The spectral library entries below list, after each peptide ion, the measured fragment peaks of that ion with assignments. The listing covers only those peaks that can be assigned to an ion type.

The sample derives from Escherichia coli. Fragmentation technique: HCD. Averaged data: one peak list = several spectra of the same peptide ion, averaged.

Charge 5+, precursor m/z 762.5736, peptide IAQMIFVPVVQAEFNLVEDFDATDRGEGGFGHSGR
955.407 / 100 = y18²⁺
1004.943 / 69 = y19²⁺
890.887 / 46 = y17²⁺
833.372 / 35 = y16²⁺
702.320 / 30 = y14²⁺
313.187 / 25 = b3
803.449 / 25 = b7
1061.484 / 23 = y20²⁺
759.836 / 20 = y15²⁺
704.382 / 17 = b6
946.399 / 16 = y18-H2O²⁺
1118.504 / 15 = y21²⁺
558.769 / 14 = y11²⁺
557.313 / 12 = b5
1192.040 / 12 = y22²⁺
424.256 / 11 = internal PVVQ
1292.084 / 11 = y24²⁺
624.335 / 11 = internal PVVQAE
666.809 / 8 = y13²⁺
392.200 / 8 = internal MIF
261.159 / 6 = internal IF
786.426 / 5 = b7-NH3
299.172 / 5 = internal VQA
428.213 / 5 = internal VQAE
ID confidence: almost certain, 99%

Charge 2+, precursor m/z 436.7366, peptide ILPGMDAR
86.097 / 100 = immonium L/I
70.066 / 52 = immonium P
199.181 / 28 = a2
646.298 / 26 = y6
323.653 / 24 = y6²⁺
246.156 / 23 = y2
549.245 / 15 = y5
175.119 / 11 = y1
227.176 / 8 = b2
155.082 / 7 = internal PG
401.149 / 5 = internal PGMD
104.053 / 3 = immonium M
127.087 / 3 = internal PG-CO
492.223 / 3 = y4
361.184 / 2 = y3
158.093 / 2 = y1-NH3
88.040 / 2 = immonium D
112.087 / 2 = immonium R-NH3
ID confidence: almost certain, 99%

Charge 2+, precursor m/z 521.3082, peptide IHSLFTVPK
244.167 / 100 = y2
86.098 / 74 = immonium L/I
251.151 / 54 = b2
72.082 / 53 = immonium V
129.103 / 51 = y1-H2O
110.072 / 37 = immonium H
84.082 / 33 = immonium K-NH3
464.769 / 31 = y8²⁺
147.113 / 27 = y1
120.081 / 23 = immonium F
791.470 / 22 = y7
226.156 / 19 = y2-H2O
223.156 / 17 = a2
74.061 / 13 = immonium T
455.763 / 13 = y8-H2O²⁺
130.087 / 11 = y1-NH3
338.184 / 10 = b3
681.380 / 9 = b6-H2O
512.300 / 9 = precursor-H2O²⁺
449.242 / 8 = internal SLFT
780.444 / 8 = b7-H2O
225.099 / 7 = internal HS
101.108 / 6 = immonium K
320.173 / 5 = b3-H2O
699.386 / 4 = b6
343.236 / 4 = y3
704.439 / 4 = y6
485.254 / 4 = internal HSLF
598.339 / 3 = b5
591.353 / 3 = y5
ID confidence: almost certain, 99%

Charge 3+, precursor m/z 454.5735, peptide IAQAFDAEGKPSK
331.197 / 100 = y3
831.420 / 88 = y8
580.787 / 68 = y11-NH3²⁺
716.394 / 60 = y7
580.291 / 59 = y11-H2O²⁺
516.315 / 58 = y5
978.490 / 58 = y9
185.129 / 56 = b2
1049.526 / 55 = y10
645.358 / 40 = y6
191.118 / 37 = internal AF-CO
271.140 / 34 = internal AQA
183.077 / 33 = internal AE-H2O
525.268 / 33 = y10²⁺
489.749 / 32 = y9²⁺
313.187 / 28 = b3
263.103 / 26 = internal FD
624.815 / 26 = y12²⁺
186.123 / 24 = internal GK
416.215 / 22 = y8²⁺
234.145 / 18 = y2
358.701 / 13 = y7²⁺
219.113 / 13 = internal AF
627.344 / 12 = y6-H2O
589.297 / 11 = y11²⁺
201.087 / 10 = internal AE
813.414 / 9 = y8-H2O
463.181 / 8 = internal FDAE
316.115 / 8 = internal DAE
235.107 / 7 = internal FD-CO
315.166 / 7 = internal EGK
498.303 / 7 = y5-H2O
384.224 / 6 = b4
297.156 / 5 = internal EGK-H2O
373.135 / 5 = internal DAEG
ID confidence: almost certain, 99%

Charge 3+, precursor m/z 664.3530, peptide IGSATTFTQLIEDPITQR
614.363 / 100 = y5
858.432 / 48 = y7
971.517 / 24 = y8
729.389 / 24 = y6
404.226 / 14 = y3
907.453 / 14 = b9
307.685 / 13 = y5²⁺
175.119 / 11 = y1
889.443 / 11 = b9-H2O
1020.537 / 9 = b10
1084.601 / 9 = y9
199.181 / 8 = internal LI-CO
230.114 / 7 = internal TQ
517.311 / 7 = y4
171.113 / 6 = b2
1002.529 / 6 = b10-H2O
840.423 / 6 = y7-H2O
660.338 / 6 = b7-H2O
215.139 / 5 = internal IT
227.176 / 5 = internal LI
761.383 / 5 = b8-H2O
678.347 / 4 = b7
197.128 / 4 = internal IT-H2O
243.134 / 4 = internal IE
143.118 / 4 = a2
513.268 / 4 = b6-H2O
358.164 / 4 = internal IED
597.340 / 4 = y5-NH3
242.150 / 3 = internal QL
303.177 / 3 = y2
212.104 / 3 = internal TQ-H2O
412.217 / 3 = b5-H2O
387.200 / 3 = y3-NH3
ID confidence: almost certain, 99%